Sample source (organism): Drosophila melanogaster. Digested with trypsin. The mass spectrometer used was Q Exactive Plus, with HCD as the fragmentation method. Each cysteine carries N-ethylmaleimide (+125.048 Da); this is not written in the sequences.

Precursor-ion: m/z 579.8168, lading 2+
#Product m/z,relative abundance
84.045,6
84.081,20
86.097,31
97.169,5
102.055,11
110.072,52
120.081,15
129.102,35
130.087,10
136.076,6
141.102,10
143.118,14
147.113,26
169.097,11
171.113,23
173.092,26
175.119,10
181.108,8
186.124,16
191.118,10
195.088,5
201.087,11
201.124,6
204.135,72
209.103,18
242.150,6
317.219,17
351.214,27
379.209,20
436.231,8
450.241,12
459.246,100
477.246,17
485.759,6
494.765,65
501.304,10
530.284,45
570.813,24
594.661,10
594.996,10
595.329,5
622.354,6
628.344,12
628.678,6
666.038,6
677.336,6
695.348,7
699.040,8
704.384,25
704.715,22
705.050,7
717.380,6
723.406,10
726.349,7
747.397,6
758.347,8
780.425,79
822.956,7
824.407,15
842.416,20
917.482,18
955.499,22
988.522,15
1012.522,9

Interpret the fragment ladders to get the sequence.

The uncharged mass of the precursor at m/z 579.8168 (2+) is 1157.619 Da.

We read the y series from the C-terminus, starting from water plus a proton (19.018):
y1 147.113: +128.095 = K
y2 204.135: +57.022 = G
y3 317.219: +113.084 = L/I
y? 622.354: +305.135 = a gap, left open
y? 723.406: +101.052 = T
y? 780.425: +57.019 = G
y? 917.482: +137.057 = H
y? 988.522: +71.040 = A
From the final y ion to the whole peptide (MH+): 170.10 = a gap (could be A + V, or G + L/I, in either order)

Beginning at a proton (1.007), read the b ions from the N-terminus:
b2 171.113: +170.106 = a gap (could be A + V, or G + L/I, in either order)
b3 242.150: +71.037 = A
b4 379.209: +137.059 = H
b5 436.231: +57.022 = G
b? 695.348: +259.117 = a gap (could be K + M, or M + Q, in either order)
b? 842.416: +147.068 = F
b? 955.499: +113.083 = L/I
b? 1012.522: +57.023 = G
MH+ - H2O - last b ion: 128.09 = K

b 695.348 plus y 622.354 differs from the neutral mass plus two protons by 158.07 = a gap (could be A + S, or G + T, in either order)

Putting the steps together: <gap 170.106>AHGT<gap 158.07>FLGK. This is not a full sequence. Mass does not tell L from I, so L stands for either.

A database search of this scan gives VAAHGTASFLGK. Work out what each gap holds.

Gap 170.106 -> VA (170.106)
Gap 158.07 -> AS (158.069)
The peptide's calculated mass is 1157.619 Da.

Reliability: 0.99
Explained peaks:
y1: 147.113
y2: 204.135
y3: 317.219
y6: 622.354
y7: 723.406
y8: 780.425
y9: 917.482
y9(2+): 459.246
y10: 988.522
y10(2+): 494.765
y11(2+): 530.284
b2: 171.113
b3: 242.150
b4: 379.209
b5: 436.231
b8: 695.348
b9: 842.416
b10: 955.499
b11: 1012.522
y1-H2O: 129.102
y1-NH3: 130.087
y2-H2O: 186.124
y9-H2O(2+): 450.241
y10-H2O(2+): 485.759
b8-H2O: 677.336
b9-H2O: 824.407
a2: 143.118
a4: 351.214
precursor-H2O(2+): 570.813
internal TA: 173.092
internal AH-CO: 181.108
internal HG: 195.088
internal AH: 209.103
imm K-NH3: 84.081
imm L/I: 86.097
imm H: 110.072
imm F: 120.081